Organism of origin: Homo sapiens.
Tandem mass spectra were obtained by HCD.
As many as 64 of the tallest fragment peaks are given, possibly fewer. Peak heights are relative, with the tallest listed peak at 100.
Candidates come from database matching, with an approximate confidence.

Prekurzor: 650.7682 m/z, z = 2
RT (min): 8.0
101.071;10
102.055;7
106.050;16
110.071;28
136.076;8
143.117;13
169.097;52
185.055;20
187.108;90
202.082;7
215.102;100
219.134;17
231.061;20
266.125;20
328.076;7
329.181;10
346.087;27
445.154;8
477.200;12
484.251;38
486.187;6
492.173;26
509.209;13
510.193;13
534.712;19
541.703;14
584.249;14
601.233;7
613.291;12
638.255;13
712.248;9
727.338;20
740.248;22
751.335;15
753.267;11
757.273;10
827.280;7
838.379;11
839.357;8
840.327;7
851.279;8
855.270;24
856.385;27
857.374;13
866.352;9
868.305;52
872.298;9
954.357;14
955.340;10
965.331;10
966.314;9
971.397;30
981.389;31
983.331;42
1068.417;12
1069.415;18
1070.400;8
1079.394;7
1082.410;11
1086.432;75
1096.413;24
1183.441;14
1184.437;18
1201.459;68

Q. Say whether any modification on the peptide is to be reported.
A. Yes. What should be reported: deamidation on N3.

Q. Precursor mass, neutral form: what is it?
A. That works out to 1299.522 Da: (m/z − 1.00728) × 2.

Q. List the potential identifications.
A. VDN[+0.9840]DENEHQLS, 99%

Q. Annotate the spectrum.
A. Q immonium 101.071 | E immonium 102.055 | y1 106.050 | H immonium 110.071 | a2 187.108 | b2 215.102 | y2 219.134 | internal-DN[+0.9840] 231.061 | internal-HQ 266.125 | y3-H2O 329.181 | internal-DN[+0.9840]D 346.087 | b4 445.154 | y8-H2O++ 477.200 | y4 484.251 | internal-NEHQ 509.209 | internal-ENEH 510.193 | y9-H2O++ 534.712 | b9++ 541.703 | y10++ 601.233 | y5 613.291 | y6 727.338 | y7-NH3 839.357 | y7 856.385 | y8 971.397 | y9-H2O 1068.417 | y9-NH3 1069.415 | b9 1082.410 | y9 1086.432 | y10-H2O 1183.441 | y10-NH3 1184.437 | y10 1201.459

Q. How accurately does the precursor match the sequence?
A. By calculation the m/z is 650.7680, which means an error of +0.3 ppm.

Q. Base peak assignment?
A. The signal at m/z 215.102 is annotated b2: the first 2 residues (VD), charge 1+.

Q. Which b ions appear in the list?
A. b2, b4 and b9.